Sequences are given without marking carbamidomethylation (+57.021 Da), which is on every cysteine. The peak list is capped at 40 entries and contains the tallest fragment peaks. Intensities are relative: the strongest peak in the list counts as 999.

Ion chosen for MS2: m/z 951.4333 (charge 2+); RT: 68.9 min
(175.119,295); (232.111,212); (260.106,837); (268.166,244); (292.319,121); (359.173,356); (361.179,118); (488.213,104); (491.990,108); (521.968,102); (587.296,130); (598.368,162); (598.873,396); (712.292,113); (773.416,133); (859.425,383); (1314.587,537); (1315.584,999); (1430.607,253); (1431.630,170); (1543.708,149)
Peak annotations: {"175.119": "y1 +R", "361.179": "y3 +AD", "859.425": "y9", "1315.584": "y13", "1430.607": "y14 +D", "1543.708": "y15 +L", "260.106": "b2 +VC", "359.173": "b3 +V", "587.296": "b5 +LD", "232.111": "a2"}
Best candidate: VCVLDPDQ[Deamidated]DSPAGSVADR
Match confidence: fair
Not ruled out: none in contention

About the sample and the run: The sample comes from Cupriavidus metallidurans CH34. Sample conditions: medium: Tris-buffered mineral salt medium with sodium gluconate. The proteins had been digested by trypsin. Recorded with HCD fragmentation (instrument: Orbitrap Exploris 480).